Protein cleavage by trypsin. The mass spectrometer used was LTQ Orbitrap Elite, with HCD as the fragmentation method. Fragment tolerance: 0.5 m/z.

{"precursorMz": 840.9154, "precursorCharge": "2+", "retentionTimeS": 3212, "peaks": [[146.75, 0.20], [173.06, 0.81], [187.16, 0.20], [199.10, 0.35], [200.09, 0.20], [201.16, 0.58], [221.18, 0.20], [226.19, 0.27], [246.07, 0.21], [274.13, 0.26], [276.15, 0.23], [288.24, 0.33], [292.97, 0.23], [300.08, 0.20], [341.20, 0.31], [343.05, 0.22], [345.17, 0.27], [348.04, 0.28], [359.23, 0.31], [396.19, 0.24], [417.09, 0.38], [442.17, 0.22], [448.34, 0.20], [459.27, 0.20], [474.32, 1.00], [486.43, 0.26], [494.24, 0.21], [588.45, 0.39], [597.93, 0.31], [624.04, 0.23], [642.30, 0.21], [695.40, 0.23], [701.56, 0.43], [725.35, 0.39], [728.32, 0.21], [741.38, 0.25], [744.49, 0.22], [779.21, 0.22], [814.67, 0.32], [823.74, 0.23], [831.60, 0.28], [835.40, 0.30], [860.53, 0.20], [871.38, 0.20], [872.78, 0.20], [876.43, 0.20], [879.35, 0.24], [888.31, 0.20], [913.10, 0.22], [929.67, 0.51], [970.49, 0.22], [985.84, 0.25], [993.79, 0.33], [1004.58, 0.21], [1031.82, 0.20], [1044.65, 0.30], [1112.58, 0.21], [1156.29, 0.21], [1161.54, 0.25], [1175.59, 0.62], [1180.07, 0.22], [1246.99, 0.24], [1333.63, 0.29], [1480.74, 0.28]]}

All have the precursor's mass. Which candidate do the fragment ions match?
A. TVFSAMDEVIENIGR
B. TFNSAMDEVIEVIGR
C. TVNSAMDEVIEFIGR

A

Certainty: almost certain, 99%
Fragment assignments: y3 = 345.17, y4 = 459.27, y6 = 701.56, y8 = 929.67, y9 = 1044.65, y10 = 1175.59, y11(2+) = 624.04, y12 = 1333.63, y13 = 1480.74, b2 = 201.16, b3 = 348.04, y4-NH3 = 442.17, a2 = 173.06, y5 or y10(2+) = 588.45